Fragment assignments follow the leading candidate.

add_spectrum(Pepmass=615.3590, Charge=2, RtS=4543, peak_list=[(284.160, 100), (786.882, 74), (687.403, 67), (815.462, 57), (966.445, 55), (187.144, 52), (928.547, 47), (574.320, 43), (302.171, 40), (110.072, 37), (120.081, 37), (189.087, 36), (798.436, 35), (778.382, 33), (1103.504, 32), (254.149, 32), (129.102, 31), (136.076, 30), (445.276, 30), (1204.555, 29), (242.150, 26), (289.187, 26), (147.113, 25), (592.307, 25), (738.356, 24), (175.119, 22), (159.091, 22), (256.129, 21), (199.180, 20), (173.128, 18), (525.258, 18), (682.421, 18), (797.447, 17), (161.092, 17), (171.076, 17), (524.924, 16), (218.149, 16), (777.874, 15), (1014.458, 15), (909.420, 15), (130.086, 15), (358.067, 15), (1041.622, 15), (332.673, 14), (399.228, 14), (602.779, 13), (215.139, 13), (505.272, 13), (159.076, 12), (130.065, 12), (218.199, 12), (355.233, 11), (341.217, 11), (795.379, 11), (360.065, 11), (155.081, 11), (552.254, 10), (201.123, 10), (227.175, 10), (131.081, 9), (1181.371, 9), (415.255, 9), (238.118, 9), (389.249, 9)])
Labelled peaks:
b3-H2O: 284.16
y7: 687.40
y8: 815.46
y9: 928.55
y6: 574.32
b3: 302.17
b2: 189.09
y8-NH3: 798.44
y1-H2O: 129.10
y5: 445.28
internal LQ: 242.15
y3: 289.19
y1: 147.11
internal LL-CO: 199.18
y8-H2O: 797.45
a2: 161.09
b2-H2O: 171.08
y2: 218.15
y1-NH3: 130.09
y10: 1041.62
y8-H2O²⁺: 399.23
internal LLQ: 355.23
y2-NH3: 201.12
internal LL: 227.18
b4: 415.26
Proposed sequence: TSLLQIEGVAAK
Assignment confidence: almost certain, 99%
Next best: -
Elemental formula: C54H96N14O18 | Precursor mass error: +0.6 ppm | Cleavages seen: 9 of 11 | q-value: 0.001 | Observed mass: 1228.703 Da | Order not shown by the fragments: T1-S2, G8-V9

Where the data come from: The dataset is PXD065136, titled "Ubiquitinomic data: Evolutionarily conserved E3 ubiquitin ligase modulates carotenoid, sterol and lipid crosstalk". The sample analysed here came from Phaffia rhodozyma. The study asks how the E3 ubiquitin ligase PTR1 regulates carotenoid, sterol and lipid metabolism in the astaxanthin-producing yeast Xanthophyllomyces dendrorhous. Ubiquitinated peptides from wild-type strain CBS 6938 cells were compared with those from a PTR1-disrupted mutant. Conditions of this sample: strain: CBS 6938; genotype: wild type; material: cells; time: 12 h culture; extract: K-ε-GG ubiquitin remnant peptide enrichment. Protease used: trypsin. The mass spectrometer used was Q Exactive HF-X, with HCD as the fragmentation method.